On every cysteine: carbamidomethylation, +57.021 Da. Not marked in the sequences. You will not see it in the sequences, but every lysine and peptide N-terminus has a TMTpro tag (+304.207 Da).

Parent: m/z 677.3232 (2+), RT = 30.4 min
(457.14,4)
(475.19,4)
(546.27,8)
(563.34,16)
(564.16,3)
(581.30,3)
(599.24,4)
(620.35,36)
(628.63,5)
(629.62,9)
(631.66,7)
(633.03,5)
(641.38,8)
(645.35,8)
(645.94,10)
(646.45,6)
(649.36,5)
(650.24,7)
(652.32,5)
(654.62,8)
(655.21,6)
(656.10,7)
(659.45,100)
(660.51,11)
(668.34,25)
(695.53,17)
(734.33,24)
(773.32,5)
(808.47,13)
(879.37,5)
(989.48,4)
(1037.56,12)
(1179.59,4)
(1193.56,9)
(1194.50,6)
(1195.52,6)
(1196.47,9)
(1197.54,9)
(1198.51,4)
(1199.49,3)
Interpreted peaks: 734.33 = y7, 620.35 = b3, 1179.59 = b9, 668.34 = parent-H2O²⁺
Match: AEDSPACGSR [60%]

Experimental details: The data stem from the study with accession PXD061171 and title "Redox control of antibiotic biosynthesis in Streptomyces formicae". Derived from Streptomyces formicae. Enzyme used for proteolysis: trypsin. Data were collected with CID fragmentation on Orbitrap Eclipse. Fragment m/z values are accurate only to about 0.5.